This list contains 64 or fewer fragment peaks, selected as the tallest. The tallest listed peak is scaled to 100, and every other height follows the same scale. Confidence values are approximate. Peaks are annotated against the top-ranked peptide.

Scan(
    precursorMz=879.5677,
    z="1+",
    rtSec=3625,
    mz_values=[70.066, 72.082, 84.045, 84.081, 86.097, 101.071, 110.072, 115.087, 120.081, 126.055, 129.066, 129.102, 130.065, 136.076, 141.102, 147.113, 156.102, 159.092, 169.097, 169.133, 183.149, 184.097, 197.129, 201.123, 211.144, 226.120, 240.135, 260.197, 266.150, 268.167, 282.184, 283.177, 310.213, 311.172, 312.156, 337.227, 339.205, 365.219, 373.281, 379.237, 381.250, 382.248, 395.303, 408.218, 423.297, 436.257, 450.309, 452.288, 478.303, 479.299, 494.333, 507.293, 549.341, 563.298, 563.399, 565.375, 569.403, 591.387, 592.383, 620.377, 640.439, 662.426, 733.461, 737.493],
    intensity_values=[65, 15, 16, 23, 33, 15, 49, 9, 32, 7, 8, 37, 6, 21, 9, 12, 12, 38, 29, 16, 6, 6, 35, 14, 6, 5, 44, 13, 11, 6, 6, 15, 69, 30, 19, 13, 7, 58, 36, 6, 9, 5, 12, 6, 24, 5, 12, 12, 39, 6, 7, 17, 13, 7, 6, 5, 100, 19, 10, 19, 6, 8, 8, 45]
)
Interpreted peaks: 147.113 [y1], 260.197 [y2], 373.281 [y3], 569.403 [y5], 640.439 [y6], 737.493 [y7], 240.135 [b3], 311.172 [b4], 507.293 [b6], 620.377 [b7], 733.461 [b8], 129.102 [y1-H2O], 115.087 [a2], 283.177 [a4], 479.299 [a6], 592.383 [a7], 266.150 [internal-PAP], 268.167 [internal-APV], 310.213 [internal-PVL], 365.219 [internal-PAPV], 381.250 [internal-APVL], 423.297 [internal-PVLL], 478.303 [internal-PAPVL], 591.387 [internal-PAPVLL], 70.066 [imm(P)], 72.082 [imm(V)], 84.081 [imm(K-NH3)], 86.097 [imm(L/I)]
What it could be:
1) AAPAPVLLK: near certain
Formula: C42H74N10O10; Bond coverage: 6 of 8; Measured neutral mass: 878.560 Da; Order not shown by the fragments: P5-V6

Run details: The sample was prepared from Hermetia illucens. Measurement was carried out with no protease digestion. The instrument in this experiment was Q Exactive HF-X; ions were fragmented by HCD.